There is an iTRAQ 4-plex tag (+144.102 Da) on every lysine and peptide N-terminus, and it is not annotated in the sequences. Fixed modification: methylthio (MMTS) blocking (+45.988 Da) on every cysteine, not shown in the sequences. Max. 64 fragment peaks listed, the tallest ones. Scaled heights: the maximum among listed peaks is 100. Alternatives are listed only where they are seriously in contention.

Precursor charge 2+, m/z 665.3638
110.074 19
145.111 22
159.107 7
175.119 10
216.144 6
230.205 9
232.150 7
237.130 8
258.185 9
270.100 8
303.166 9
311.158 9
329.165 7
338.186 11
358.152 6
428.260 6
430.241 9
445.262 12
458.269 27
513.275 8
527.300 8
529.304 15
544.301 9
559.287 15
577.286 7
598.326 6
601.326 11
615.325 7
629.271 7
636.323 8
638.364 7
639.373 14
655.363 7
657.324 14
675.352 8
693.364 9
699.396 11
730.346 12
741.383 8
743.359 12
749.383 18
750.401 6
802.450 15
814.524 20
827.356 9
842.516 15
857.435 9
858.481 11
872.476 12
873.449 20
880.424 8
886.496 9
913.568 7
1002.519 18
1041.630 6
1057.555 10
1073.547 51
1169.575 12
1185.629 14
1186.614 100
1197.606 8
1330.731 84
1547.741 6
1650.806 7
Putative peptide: LAEAYGHVGLR
Probability correct: 0.90
Formula: C57[13C]3H96N17[15N]O16 | Calculated monoisotopic mass: 1328.7323 Da | Precursor mass error: -14.4 ppm | Intensity explained: 12% | Bond coverage: 5 of 10 | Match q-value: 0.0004 | Protein: Acetolactate synthase (ilvB, B7J641) | Precursor neutral mass: 1328.713 Da | Stretches of unproven order: L1-E3, H7-L10
Explained peaks:
  110.074 immonium H
  175.119 y_1
  458.269 b_3
  529.304 b_4
  638.364 y_6
  749.383 b_6
  872.476 y_8

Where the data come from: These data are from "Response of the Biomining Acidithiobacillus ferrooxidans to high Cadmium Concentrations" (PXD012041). Taxon: Acidithiobacillus ferrooxidans ATCC 53993. Sample conditions: strain: ATCC 53993; material: cells; itraq mix: control (114), adapted to 100 mM CdSO4 (115), 60 min shock in 75 mM CdSO4 (116). The protein sample was treated with trypsin for digestion. The measurements were made on TripleTOF 5600.